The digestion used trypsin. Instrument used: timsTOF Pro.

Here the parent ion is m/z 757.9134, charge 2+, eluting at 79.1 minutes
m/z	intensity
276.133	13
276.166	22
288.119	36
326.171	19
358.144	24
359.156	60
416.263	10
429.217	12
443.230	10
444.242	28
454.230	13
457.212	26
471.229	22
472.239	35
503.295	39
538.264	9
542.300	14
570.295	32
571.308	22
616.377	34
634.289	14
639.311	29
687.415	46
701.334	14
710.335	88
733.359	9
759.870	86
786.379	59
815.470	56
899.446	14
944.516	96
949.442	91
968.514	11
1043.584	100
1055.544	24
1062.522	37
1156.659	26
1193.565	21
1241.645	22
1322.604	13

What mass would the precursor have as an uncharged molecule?
1513.812 Da, i.e. (m/z − 1.00728) × 2.

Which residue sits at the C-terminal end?
Arginine, R.

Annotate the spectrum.
416.26 = y3, 503.30 = y4, 616.38 = y5, 687.42 = y6, 944.52 = y8, 1043.58 = y9, 1156.66 = y10, 288.12 = b3, 359.16 = b4, 472.24 = b5, 571.31 = b6, 899.45 = b9, 454.23 = b5-H2O, 444.24 = a5

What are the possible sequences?
TADAIVQEALSQLR - very likely, 95%

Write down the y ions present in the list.
y3, y4, y5, y6, y8, y9 and y10.

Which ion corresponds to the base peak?
The ion y9 accounts for m/z 1043.584: the last 9 residues (VQEALSQLR), charge 1+.

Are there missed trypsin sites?
The peptide contains none.

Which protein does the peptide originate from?
protein disulfide-isomerase (EDS130_LOCUS23746, A0A814U609, Adineta ricciae), residues 118 to 131 (shared; other genes: 2).